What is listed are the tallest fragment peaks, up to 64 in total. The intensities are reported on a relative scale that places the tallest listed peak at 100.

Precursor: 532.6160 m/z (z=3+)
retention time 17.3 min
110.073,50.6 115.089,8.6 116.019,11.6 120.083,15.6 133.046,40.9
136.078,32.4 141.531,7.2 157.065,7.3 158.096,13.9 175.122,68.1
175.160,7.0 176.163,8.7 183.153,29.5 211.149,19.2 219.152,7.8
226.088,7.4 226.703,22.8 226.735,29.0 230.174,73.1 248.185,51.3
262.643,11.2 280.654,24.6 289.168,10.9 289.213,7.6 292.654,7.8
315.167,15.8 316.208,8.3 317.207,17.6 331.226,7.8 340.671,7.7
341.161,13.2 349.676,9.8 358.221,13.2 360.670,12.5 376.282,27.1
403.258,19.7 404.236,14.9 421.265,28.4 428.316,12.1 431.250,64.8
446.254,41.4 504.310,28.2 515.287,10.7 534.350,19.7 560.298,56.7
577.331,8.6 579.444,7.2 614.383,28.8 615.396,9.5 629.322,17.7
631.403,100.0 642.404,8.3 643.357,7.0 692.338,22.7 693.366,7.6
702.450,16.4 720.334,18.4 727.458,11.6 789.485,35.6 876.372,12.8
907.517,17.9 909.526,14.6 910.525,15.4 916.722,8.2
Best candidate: (tmt)-SENC(cam)SSAPIFVR - secure, 99%
Modifications: a TMT 6/10/11-plex tag on the N-terminus and carbamidomethylation on C4; Mass error: +17.9 ppm; Matched intensity: 49%; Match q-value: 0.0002; Neutral mass: 1594.826 Da
Ions assigned: 175.122 is y1; 421.265 is y3; 534.350 is y4; 631.403 is y5; 316.208 is y5^2+; 702.450 is y6; 789.485 is y7; 317.207 is b1; 446.254 is b2; 560.298 is b3; 720.334 is b4; 158.096 is y1-NH3; 403.258 is y3-H2O; 404.236 is y3-NH3; 614.383 is y5-NH3; 289.213 is a1; 692.338 is a4; 358.221 is internal PIF; 120.083 is immonium F; 133.046 is immonium C(cam); 230.174 is intact tag; 615.396 is y5-NH3 M+1

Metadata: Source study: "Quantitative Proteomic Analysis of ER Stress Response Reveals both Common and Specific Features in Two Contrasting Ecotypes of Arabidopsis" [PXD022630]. Biological source: Arabidopsis thaliana. Recorded for this sample: material: whole seedlings. Digestion was done with trypsin. The peptide ions were fragmented by HCD; the mass spectrometer was Q Exactive.